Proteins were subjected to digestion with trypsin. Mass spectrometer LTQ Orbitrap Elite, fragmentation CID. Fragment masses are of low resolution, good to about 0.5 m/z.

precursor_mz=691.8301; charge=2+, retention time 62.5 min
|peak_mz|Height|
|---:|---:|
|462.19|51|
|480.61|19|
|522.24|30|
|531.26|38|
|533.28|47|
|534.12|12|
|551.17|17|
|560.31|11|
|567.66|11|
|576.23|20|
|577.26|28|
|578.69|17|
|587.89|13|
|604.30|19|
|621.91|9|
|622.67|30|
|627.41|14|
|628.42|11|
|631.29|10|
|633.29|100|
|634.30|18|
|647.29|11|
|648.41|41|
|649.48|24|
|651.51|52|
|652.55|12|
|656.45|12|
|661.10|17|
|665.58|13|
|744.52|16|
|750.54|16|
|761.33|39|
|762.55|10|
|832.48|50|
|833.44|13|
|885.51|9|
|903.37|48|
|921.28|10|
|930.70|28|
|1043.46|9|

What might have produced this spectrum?
[Gln->pyro-Glu]-QPIGTAAQGGGADEK
P(correct): 99%
Close rivals: none

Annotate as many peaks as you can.
* 462.19 = y4
* 531.26 = y12^2+
* 533.28 = b6-H2O
* 551.17 = b6
* 576.23 = y6
* 587.89 = y13^2+
* 604.30 = b7-H2O
* 633.29 = y7
* 634.30 = y7 isotope
* 750.54 = b8
* 761.33 = y8
* 832.48 = y9
* 833.44 = y9 isotope
* 903.37 = y10
* 921.28 = b11
* 1043.46 = y12-H2O

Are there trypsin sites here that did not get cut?
No, none.